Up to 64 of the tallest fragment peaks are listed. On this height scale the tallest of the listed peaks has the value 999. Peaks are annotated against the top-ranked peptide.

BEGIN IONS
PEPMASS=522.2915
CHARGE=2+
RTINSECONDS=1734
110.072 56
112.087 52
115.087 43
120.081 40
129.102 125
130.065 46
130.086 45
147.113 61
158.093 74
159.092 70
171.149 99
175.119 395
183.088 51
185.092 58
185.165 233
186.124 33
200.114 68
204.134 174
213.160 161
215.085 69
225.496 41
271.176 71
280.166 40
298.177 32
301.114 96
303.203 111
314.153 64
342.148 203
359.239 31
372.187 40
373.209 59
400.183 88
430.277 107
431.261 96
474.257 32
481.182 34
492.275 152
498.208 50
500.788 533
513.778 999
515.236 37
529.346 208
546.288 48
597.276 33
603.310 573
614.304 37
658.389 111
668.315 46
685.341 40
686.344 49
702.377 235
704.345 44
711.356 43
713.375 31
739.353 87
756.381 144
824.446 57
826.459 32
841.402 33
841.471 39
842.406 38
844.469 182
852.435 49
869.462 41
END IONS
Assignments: y1 +R at 175.119, y3 +AL at 359.239, y4 +A at 430.277, y5 +V at 529.346, y6 +E at 658.389, y7 +W at 844.469, b1 +[Carbamyl]-R at 200.114, b3 +WE at 515.236, b4 +V at 614.304, b5 +A at 685.341, b6 +A at 756.381, b7 +L at 869.462, y1-NH3 at 158.093, y2-NH3 at 271.176, y7-H2O at 826.459, b3-NH3 at 498.208, b4-NH3 at 597.276, b5-NH3 at 668.315, b6-NH3 at 739.353, b7-NH3 at 852.435, a7 at 841.471, p-NH3^2 at 513.778, Imm-R-NH3 at 112.087, Imm-W at 159.092
Rank 1: [Carbamyl]-RWEVAALR
Match probability: 85%
Runners-up: something else (confidence 15%)
Elemental formula: C46H74N16O12
Calculated monoisotopic mass: 1042.5672 Da
Cleavages seen: 7 of 7
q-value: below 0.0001
Protein match: Cytochrome b-c1 complex subunit 2, mitochondrial (Uqcrc2, Q9DB77)
Location: 148-155
Species: Mus musculus

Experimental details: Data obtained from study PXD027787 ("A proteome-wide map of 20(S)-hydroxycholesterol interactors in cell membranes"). organism=Mus musculus. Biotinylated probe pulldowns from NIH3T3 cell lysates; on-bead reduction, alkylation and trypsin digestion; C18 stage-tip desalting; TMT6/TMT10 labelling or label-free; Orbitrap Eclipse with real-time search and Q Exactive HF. Proteins were proteolysed with trypsin. Ion dissociation was performed by HCD.